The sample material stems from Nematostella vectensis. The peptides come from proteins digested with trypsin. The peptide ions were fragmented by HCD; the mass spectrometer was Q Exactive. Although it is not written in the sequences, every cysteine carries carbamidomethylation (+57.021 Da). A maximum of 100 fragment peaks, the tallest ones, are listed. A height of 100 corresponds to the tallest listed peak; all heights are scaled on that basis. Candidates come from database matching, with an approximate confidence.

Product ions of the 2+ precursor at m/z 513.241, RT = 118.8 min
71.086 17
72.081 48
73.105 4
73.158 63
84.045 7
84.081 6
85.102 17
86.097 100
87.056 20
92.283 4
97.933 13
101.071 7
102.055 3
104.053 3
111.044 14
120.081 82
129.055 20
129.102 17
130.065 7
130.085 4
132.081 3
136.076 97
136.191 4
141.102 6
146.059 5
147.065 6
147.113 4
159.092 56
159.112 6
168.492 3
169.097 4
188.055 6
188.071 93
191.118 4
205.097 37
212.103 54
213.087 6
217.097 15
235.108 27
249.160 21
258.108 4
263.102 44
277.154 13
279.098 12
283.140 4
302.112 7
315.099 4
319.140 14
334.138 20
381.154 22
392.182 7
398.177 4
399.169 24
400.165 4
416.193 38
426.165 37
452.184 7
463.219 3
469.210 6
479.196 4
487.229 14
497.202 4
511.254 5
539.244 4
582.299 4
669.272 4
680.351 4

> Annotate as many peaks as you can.
205.097: y1 +W
319.140: y2 +N
416.193: y3 +P
487.229: y4 +A
263.102: b2 +FD
426.165: b3 +Y
539.244: b4 +I
302.112: y2-NH3
399.169: y3-NH3
235.108: a2
511.254: a4
141.102: int. AP-CO
169.097: int. AP
212.103: int. PN
249.160: int. YI-CO
277.154: int. YI
279.098: int. DY
283.140: int. APN
392.182: int. DYI
463.219: int. DYIA
86.097: L/I immonium
87.056: N immonium
120.081: F immonium
136.076: Y immonium
159.092: W immonium

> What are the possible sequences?
FDYIAPNW
Reliability: firm, 99%